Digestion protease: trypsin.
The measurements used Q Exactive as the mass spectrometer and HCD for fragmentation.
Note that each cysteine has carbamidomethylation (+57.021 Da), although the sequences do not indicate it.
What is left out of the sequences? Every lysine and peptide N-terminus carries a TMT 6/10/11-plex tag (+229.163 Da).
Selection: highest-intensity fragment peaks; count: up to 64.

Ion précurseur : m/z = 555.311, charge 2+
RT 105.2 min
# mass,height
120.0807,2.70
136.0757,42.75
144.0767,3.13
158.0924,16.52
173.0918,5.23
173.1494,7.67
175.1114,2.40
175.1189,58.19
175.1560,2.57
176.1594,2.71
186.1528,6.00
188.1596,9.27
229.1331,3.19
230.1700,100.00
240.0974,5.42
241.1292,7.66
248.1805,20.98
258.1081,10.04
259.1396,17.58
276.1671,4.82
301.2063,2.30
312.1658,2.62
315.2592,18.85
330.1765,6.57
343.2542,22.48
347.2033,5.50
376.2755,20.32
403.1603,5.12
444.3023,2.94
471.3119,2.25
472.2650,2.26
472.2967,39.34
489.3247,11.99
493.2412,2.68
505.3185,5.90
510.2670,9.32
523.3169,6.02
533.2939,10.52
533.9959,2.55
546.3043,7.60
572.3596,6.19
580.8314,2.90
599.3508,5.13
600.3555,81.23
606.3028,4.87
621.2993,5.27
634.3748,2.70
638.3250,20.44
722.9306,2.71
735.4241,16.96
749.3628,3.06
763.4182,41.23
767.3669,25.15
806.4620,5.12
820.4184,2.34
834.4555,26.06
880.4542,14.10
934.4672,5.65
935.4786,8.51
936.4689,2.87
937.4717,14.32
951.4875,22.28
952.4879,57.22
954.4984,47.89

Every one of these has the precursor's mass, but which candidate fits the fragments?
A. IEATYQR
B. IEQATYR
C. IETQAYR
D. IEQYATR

The answer is D, IEQYATR. Matches (b and y ions) = 5 for A, 7 for B, 5 for C and 11 for D.

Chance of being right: 0.99
Ions assigned:
mz,ion
136.0757,immonium Y
158.0924,y1-NH3
173.0918,internal AT
175.1189,y1
230.1700,tag ion
240.0974,internal EQ-H2O
258.1081,internal EQ
259.1396,y2-NH3
276.1671,y2
315.2592,a1
330.1765,y3-NH3
343.2542,b1
347.2033,y3
444.3023,a2
472.2967,b2
493.2412,y4-NH3
510.2670,y4
546.3043,parent-H2O^2
572.3596,a3
600.3555,b3
621.2993,y5-NH3
638.3250,y5
735.4241,a4
749.3628,y6-H2O
763.4182,b4
767.3669,y6
806.4620,a5
834.4555,b5